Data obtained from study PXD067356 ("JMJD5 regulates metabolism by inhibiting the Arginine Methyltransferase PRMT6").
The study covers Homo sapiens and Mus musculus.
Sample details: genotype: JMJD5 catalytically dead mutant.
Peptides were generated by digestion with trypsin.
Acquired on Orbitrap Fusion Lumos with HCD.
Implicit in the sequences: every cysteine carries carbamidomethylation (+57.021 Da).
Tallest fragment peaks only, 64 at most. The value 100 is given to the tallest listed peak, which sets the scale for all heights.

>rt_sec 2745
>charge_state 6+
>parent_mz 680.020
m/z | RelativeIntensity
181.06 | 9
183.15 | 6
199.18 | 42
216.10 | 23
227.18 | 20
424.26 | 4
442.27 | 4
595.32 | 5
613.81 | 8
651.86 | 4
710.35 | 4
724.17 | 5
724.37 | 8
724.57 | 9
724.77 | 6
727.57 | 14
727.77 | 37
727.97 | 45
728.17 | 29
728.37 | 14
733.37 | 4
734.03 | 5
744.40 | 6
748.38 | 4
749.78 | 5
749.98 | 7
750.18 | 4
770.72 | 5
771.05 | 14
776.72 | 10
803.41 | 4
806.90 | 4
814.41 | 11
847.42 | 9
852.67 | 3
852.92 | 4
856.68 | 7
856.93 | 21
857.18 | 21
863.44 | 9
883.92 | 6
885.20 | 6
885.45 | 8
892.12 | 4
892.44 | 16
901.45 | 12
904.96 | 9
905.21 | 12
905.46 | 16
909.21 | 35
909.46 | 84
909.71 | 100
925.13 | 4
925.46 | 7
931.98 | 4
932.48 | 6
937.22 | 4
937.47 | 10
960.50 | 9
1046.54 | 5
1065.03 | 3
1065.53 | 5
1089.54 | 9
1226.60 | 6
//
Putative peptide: LLSQPISQHGQLANFLQAHEHLSWLHEINSQELEK - 0.99
Calculated monoisotopic mass: 4074.0712 Da | Share of listed intensity explained: 25% | Cleavages seen: 18 of 34
Explained peaks: 199.18 a2 | 227.18 b2 | 901.45 y22^3 | 814.41 y20^3 | 776.72 y19^3 | 847.42 y7 | 960.50 y8 | 1089.54 y9 | 863.44 y14^2 | 613.81 y10^2 | 925.46 y23^3 iso1 | 932.48 y15^2 iso1 | 744.40 b14^2 | 1226.60 y10 | 595.32 b11^2 | 1065.53 y17^2 iso1 | 734.03 y18^3 | 442.27 b4 | 931.98 y15^2 | 733.37 y6 | 925.13 y23^3 | 806.90 y13^2 | 424.26 b4-18 | 710.35 y17^3 | 651.86 b12^2 | 1065.03 y17^2